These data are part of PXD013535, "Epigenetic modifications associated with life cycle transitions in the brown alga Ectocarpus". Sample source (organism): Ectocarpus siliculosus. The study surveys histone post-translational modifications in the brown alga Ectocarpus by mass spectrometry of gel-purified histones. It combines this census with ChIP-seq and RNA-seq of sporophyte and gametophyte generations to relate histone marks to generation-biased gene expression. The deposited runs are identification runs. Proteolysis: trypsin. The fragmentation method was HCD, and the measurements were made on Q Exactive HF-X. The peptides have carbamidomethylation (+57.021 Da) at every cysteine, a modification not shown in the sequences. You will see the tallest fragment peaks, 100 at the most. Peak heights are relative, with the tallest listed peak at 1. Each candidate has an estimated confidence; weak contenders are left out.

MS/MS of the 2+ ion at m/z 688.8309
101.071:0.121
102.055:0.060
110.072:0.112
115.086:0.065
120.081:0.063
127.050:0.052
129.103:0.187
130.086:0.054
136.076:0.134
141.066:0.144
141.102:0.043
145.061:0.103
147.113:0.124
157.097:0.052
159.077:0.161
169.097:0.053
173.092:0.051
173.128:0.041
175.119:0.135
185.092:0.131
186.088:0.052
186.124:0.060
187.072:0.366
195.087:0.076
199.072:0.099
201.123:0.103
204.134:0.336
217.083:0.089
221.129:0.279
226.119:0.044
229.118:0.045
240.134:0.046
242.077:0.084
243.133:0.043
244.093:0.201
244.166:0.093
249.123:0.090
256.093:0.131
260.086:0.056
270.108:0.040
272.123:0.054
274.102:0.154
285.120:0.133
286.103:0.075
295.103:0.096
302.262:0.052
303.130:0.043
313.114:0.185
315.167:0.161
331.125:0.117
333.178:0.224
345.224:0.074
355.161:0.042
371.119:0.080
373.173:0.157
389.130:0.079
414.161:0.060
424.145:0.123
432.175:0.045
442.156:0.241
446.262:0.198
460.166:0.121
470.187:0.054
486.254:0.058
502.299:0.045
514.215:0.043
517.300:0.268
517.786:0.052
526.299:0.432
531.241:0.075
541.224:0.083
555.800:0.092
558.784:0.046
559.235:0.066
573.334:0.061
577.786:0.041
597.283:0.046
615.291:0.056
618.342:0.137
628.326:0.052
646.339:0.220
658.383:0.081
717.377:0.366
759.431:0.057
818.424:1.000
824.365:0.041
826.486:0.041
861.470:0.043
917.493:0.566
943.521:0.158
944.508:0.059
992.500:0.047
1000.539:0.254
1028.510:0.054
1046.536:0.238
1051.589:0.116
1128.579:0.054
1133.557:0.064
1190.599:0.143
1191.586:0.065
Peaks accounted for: y(1) +K (147.113), y(2) +G (204.134), y(3) +E (333.178), y(4) +L (446.262), y(5) +A (517.300), y(6) +E (646.339), y(7) +A (717.377), y(8) +T (818.424), y(9) +V (917.493), y(10) +E (1046.536), y(11) +S (1133.557), y(12) +G (1190.599), b(2) +AD (187.072), b(3) +G (244.093), b(4) +S (331.125), b(5) +E (460.166), b(6) +V (559.235), y(1)-H2O (129.103), y(1)-NH3 (130.086), y(2)-H2O (186.124), y(3)-H2O (315.167), y(6)-H2O (628.326), b(4)-H2O (313.114), b(5)-H2O (442.156), b(6)-H2O (541.224), a(2) (159.077), a(4) (303.130), a(5) (432.175), a(6) (531.241), GS-H2O internal (127.050), GS internal (145.061), TA internal (173.092), VT-CO internal (173.128), SE-H2O internal (199.072), VT internal (201.123), SE internal (217.083), EV internal (229.118), DGS-H2O internal (242.077), LE internal (243.133), GSE-H2O internal (256.093), DGS internal (260.086), AEA internal (272.123), GSE internal (274.102), GSEV internal (373.173), DGSE internal (389.130), Imm-E (102.055)
Best match: ADGSEVTAEALEGK (confident)
Modified residues: none | Theoretical neutral mass: 1375.6467 Da | Error: +0.4 ppm | Cleavages seen: 12 of 13 | Order not fixed by the main ion series: A1-D2